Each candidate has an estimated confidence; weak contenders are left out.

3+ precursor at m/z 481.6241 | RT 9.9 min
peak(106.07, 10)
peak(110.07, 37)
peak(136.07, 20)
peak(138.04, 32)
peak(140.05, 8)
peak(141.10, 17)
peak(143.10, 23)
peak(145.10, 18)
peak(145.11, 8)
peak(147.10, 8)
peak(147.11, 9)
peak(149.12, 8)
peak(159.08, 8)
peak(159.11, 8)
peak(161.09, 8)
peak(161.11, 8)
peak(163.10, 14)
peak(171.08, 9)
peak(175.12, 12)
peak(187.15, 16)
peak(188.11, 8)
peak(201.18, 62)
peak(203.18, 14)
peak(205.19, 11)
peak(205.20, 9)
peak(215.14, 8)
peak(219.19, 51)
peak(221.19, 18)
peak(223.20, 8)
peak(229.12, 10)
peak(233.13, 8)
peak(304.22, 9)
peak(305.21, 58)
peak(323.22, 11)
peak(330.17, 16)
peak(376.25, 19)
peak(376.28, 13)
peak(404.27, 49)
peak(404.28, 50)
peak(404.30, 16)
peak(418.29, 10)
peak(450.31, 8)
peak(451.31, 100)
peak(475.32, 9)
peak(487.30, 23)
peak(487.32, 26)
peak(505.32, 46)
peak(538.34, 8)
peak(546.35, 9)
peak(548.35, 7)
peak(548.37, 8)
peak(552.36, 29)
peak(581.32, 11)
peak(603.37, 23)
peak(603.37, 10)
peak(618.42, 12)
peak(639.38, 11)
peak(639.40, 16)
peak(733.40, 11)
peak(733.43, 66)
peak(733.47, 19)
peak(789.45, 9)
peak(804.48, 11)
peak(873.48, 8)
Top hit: [+304.2054]-VTLDASTK[+304.2054]
How sure: 99%
Mods: an iTRAQ 8-plex tag on the N-terminus and an iTRAQ 8-plex tag on K8; Calculated mass: 1441.8602 Da; Intensity explained: 35%; Backbone bonds with an ion: 7 of 7; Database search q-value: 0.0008; Precursor neutral mass: 1441.850 Da; Order not shown by the fragments: none
Explained peaks:
- 305.21: tag ion
- 376.28: a1
- 404.28: b1
- 451.31: y1
- 487.32: b2-H2O
- 505.32: b2
- 552.36: y2
- 618.42: b3
- 639.40: y3
- 733.43: b4
- 804.48: b5

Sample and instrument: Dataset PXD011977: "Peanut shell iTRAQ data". The sample was obtained from Arachis hypogaea. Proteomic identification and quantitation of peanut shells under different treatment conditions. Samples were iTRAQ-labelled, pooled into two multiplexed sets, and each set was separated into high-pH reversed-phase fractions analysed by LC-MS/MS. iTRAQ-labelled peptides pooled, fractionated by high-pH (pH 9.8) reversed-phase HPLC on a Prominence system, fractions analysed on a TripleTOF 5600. Sample conditions: run type: fraction series; material: shell; extract: high-pH reversed-phase peptide fraction; itraq channels: mixed treatment conditions. Enzymatic digestion was performed using trypsin. Instrument used: TripleTOF 5600.